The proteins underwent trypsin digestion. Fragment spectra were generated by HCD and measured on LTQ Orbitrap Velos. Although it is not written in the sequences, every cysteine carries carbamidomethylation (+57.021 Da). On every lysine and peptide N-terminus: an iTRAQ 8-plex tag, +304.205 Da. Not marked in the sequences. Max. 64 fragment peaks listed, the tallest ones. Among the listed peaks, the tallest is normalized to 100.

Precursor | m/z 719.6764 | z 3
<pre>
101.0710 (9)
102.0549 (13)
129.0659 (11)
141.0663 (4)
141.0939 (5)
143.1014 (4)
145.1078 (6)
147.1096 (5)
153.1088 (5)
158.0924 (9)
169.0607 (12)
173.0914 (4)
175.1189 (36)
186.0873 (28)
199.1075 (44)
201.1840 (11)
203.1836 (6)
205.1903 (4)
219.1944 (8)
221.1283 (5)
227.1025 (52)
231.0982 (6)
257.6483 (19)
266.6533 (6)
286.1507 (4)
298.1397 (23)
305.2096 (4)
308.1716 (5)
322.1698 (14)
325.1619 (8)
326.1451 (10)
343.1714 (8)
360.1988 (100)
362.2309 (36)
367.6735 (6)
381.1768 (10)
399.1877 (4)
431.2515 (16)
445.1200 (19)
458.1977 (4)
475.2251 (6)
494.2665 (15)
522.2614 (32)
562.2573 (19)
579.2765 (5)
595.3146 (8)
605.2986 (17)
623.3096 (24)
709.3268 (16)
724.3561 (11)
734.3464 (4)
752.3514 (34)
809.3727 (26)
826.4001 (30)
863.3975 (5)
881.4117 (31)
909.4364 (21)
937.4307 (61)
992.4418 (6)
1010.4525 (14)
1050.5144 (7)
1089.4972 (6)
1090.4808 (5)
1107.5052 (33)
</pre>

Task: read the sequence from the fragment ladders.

The precursor is at m/z 719.6764, its charge is 3+, and its neutral mass is 2156.007 Da.

The y ladder begins at 19.018 (water plus a proton) and is read from the C-terminus:
y1 175.1189: +156.1011 = R
y3 360.1988: +185.0799 = a mass that would fit A + N, or G + Q
y4 475.2251: +115.0263 = D
y5 562.2573: +87.0322 = S
y6 709.3268: +147.0695 = F
y8 881.4117: +172.0849 = a mass that would fit A + T
y9 1010.4525: +129.0408 = E
y10 1107.5052: +97.0527 = P
Final y -> MH+: 1049.51 = an unassigned stretch

b series from the N-terminal end, starting value H+ (1.007):
b1 362.2309: +361.2236 = G with the terminal +304.21
b2 522.2614: +160.0305 = C(+57.02)
b3 623.3096: +101.0482 = T
b4 752.3514: +129.0418 = E
b5 809.3727: +57.0213 = G
b6 937.4307: +128.0580 = Q
b7 1050.5144: +113.0837 = L/I

So far the sequence reads GCTEGQLPE[172.0849]FSD[185.0799]R, with masses in place of the unread parts. L is written for L/I.

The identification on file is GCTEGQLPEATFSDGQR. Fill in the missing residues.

- AT: calculated 172.085, observed 172.0849
- GQ: calculated 185.080, observed 185.0799
The whole peptide comes to 2156.011 Da, against 2156.007 measured.

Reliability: secure
Labelled peaks: 360.1988 y3 | 937.4307 b6 | 227.1025 int. PE | 199.1075 int. PE-28 | 362.2309 b1 | 175.1189 y1 | 752.3514 b4 | 1107.5052 y10 | 522.2614 b2 | 881.4117 y8 | 186.0873 int. GQ | 809.3727 b5 | 623.3096 b3 | 298.1397 int. PEA | 909.4364 a6 | 562.2573 y5 | 605.2986 b3-18 | 709.3268 y6 | 494.2665 a2 | 1010.4525 y9 | 102.0549 imm E | 724.3561 a4 | 158.0924 y1-17 | 101.0710 imm Q | 595.3146 a3 | 343.1714 y3-17 | 1050.5144 b7 | 475.2251 y4 | 1089.4972 y10-18 | 231.0982 int. TE | 992.4418 y9-18 | 1090.4808 y10-17 | 863.3975 y8-18 | 305.2096 cleaved tag | 734.3464 b4-18 | 399.1877 int. PEAT | 458.1977 y4-17 | 286.1507 y2-17 | 173.0914 int. AT